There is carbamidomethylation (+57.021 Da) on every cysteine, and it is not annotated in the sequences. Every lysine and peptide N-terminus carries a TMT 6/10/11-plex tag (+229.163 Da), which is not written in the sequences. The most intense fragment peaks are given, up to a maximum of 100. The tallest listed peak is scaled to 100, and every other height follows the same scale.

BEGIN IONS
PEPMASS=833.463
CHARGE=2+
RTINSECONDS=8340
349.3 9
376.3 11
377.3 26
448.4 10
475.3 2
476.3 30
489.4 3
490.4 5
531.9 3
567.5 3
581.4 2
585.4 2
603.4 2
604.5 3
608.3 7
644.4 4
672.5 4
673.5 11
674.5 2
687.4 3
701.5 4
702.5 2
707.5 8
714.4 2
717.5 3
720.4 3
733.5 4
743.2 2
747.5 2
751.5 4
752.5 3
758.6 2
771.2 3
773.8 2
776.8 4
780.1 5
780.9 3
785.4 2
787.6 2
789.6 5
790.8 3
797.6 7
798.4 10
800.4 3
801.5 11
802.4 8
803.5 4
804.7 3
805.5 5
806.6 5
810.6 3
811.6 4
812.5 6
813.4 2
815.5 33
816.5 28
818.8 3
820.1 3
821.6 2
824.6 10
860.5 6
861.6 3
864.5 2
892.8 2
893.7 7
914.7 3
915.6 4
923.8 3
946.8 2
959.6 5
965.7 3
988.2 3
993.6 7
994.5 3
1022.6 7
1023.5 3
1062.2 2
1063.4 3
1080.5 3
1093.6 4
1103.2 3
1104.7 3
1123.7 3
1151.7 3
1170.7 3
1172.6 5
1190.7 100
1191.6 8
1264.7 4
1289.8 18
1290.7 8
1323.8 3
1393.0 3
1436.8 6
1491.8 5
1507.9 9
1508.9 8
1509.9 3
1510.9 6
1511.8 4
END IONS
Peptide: FVPAGYESALQVR [high, 99%]
Modifications: only the fixed ones
Calculated mass: 1664.9089 Da
Explained intensity: 44%
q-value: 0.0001
Taxon: Homo sapiens
Measured neutral mass: 1664.911 Da
Order not fixed by the main ion series: S8-A9, Q11-V12
Peak labels: 349.3 (a1), 377.3 (b1), 448.4 (a2), 476.3 (b2), 644.4 (b4), 673.5 (y6), 674.5 (y6 iso1), 701.5 (b5), 824.6 (precursor-H2O++), 864.5 (b6), 993.6 (b7), 994.5 (b7 iso1), 1022.6 (y9), 1023.5 (y9 iso1), 1093.6 (y10), 1123.7 (a9), 1151.7 (b9), 1190.7 (y11), 1191.6 (y11 iso1), 1264.7 (b10), 1289.8 (y12), 1290.7 (y12 iso1), 1491.8 (b12)

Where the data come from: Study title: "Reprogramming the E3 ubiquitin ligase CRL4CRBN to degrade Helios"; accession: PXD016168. Species: Homo sapiens. Experimental condition: run type: fraction series; strain: Jurkat; material: cells; health: T-cell acute lymphoblastic leukemia cell line; time: 4 hours; tmt channels: vehicle (DMSO) x3, ALV1 1 µM, ALV2 1 µM; fraction: 14. Cleaved with trypsin. Instrument = Orbitrap Fusion Lumos; fragmentation = CID. Fragment masses are of low resolution, good to about 0.5 m/z.